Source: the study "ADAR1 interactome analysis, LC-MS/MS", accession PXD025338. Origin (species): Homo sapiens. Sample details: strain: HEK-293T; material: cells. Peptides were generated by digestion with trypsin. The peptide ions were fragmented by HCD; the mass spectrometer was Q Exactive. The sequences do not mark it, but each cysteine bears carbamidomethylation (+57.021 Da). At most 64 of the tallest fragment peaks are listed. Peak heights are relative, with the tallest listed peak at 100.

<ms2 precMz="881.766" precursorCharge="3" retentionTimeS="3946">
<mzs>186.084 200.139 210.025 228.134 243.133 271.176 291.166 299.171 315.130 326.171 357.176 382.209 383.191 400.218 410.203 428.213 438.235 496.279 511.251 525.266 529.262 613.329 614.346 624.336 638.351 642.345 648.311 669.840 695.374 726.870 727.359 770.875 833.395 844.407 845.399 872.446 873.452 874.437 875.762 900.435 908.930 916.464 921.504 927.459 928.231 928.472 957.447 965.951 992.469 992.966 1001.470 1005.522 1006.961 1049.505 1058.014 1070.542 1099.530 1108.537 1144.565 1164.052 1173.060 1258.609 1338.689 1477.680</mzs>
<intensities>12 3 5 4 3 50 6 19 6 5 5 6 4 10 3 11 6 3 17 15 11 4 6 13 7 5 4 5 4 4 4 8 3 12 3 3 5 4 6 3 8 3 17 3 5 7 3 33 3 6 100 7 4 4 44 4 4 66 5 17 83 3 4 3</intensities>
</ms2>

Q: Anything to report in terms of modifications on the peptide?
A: Modifications to report: none.

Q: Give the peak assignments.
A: 228.134 [internal GGI], 243.133 [internal IE], 271.176 [a4], 291.166 [y3], 299.171 [b4], 315.130 [internal ANE], 357.176 [internal GGIE], 400.218 [a5], 410.203 [b5-H2O], 428.213 [b5], 438.235 [y4], 511.251 [b6-H2O], 525.266 [y5], 529.262 [b6], 614.346 [a7], 624.336 [b7-H2O], 638.351 [y6], 642.345 [b7], 669.840 [y12 2+], 695.374 [b8-H2O], 727.359 [y13 2+], 770.875 [y14 2+], 844.407 [y15 2+], 875.762 [precursor-H2O 3+], 908.930 [y16 2+], 921.504 [y9], 965.951 [y17 2+], 992.469 [y18-H2O 2+], 992.966 [y18-NH3 2+], 1001.470 [y18 2+], 1005.522 [y10-NH3], 1049.505 [y19-NH3 2+], 1058.014 [y19 2+], 1099.530 [y20-H2O 2+], 1108.537 [y20 2+], 1164.052 [y21-H2O 2+], 1173.060 [y21 2+], 1338.689 [y12]

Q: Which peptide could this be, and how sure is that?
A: AGGIETIANEFSDRCTPSVISFGSK 99%

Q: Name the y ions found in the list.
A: y3, y4, y5, y6, y9, y12, y13, y14, y15, y16, y17, y18, y19, y20 and y21.

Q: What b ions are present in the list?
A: b4, b5, b6 and b7.

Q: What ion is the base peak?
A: The ion y18 2+ gives the peak at m/z 1001.470; it corresponds to the last 18 residues (ANEFSDRCTPSVISFGSK), charge 2+.